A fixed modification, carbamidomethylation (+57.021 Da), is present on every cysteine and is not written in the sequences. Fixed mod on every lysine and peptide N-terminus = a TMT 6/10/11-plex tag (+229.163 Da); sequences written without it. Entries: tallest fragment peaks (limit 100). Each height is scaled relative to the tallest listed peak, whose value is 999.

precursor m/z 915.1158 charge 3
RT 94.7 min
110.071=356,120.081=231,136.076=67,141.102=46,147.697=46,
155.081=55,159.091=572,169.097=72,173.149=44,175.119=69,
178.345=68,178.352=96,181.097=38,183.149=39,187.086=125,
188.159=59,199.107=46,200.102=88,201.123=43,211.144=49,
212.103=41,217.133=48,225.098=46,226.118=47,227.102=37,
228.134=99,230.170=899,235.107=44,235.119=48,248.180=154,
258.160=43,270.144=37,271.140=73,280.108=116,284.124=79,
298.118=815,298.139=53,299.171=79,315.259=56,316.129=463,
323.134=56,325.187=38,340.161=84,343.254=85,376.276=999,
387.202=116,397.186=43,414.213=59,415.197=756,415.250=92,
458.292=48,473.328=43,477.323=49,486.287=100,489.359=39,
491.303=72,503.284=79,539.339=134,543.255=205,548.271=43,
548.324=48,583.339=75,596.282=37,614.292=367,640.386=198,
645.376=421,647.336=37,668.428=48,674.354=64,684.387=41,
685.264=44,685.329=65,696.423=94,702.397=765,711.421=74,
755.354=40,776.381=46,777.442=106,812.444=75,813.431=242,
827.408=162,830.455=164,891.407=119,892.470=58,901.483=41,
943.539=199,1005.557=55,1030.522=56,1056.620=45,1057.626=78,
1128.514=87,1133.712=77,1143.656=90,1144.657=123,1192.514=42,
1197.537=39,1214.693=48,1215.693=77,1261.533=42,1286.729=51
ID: NGM[Oxidation]VEDWDSFQAILDHTYK - 99%
Formula: C117[13C]8H185N27[15N]2O38S
Precursor mass error: -4.0 ppm
Intensity explained: 33%
Bonds covered: 11 of 18
Residues whose order the peaks leave open: N1-M3, W7-D8, S9-I13
Interpreted peaks: y1 376.28, intact tag 230.17, imm(W) 159.09, imm(H) 110.07, imm(F) 120.08, y3 640.39, b6-CH4SO 827.41, y2 539.34, b6 891.41, y4 777.44, b8-CH4SO 1128.51, y6^2 503.28, b4-CH4SO 583.34, imm(Y) 136.08, y5 892.47, y6 1005.56, b5 776.38, b3 548.27, b9-H2O 1261.53, b8 1192.51, b4 647.34

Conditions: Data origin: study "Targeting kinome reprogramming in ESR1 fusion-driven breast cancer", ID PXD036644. The study's record names Homo sapiens and Mus musculus. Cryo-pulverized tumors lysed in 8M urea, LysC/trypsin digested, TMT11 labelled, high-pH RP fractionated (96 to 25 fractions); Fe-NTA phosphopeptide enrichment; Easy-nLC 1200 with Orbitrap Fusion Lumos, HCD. Recorded for this sample: material: patient-derived xenograft tumor; clinical group: ER-positive breast cancer; fraction: 04. Enzyme: trypsin. Dissociation method: HCD.